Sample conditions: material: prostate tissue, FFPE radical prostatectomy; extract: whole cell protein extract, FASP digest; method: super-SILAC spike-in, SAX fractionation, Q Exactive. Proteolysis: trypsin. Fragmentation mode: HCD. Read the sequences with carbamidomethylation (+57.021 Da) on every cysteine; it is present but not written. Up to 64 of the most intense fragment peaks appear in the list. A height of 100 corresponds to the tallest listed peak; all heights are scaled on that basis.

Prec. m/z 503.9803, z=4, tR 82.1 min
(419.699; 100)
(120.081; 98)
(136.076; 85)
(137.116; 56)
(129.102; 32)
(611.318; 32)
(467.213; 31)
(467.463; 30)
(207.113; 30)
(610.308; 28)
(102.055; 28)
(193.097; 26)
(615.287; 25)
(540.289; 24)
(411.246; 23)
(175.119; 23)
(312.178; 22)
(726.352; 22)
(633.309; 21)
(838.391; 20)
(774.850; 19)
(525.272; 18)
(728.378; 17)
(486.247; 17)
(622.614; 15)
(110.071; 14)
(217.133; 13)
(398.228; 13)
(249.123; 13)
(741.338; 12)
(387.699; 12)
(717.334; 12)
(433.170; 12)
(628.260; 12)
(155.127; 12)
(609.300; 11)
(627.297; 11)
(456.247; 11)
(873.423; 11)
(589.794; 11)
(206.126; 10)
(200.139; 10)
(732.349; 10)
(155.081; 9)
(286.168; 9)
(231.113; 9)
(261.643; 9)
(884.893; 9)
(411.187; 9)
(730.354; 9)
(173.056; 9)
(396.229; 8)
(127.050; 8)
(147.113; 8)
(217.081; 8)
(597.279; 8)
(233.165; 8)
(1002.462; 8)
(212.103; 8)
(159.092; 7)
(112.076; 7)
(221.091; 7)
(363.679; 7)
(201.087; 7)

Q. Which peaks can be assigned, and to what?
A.
175.119	y1
312.178	y2
411.246	y3
206.126	y3²⁺
540.289	y4
726.352	y6
363.679	y6²⁺
873.423	y7
1002.462	y8
609.300	y10²⁺
717.334	y12²⁺
774.850	y13²⁺
884.893	y15²⁺
622.614	y16³⁺
467.213	y16⁴⁺
261.643	y4-H2O²⁺
217.133	a2
433.170	int. PGYD
102.055	imm. E
110.071	imm. H
120.081	imm. F
136.076	imm. Y
467.463	y16⁴⁺+i

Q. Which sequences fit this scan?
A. {"FPGYDSESKEFN[+0.9840]AEVHR": "99%"}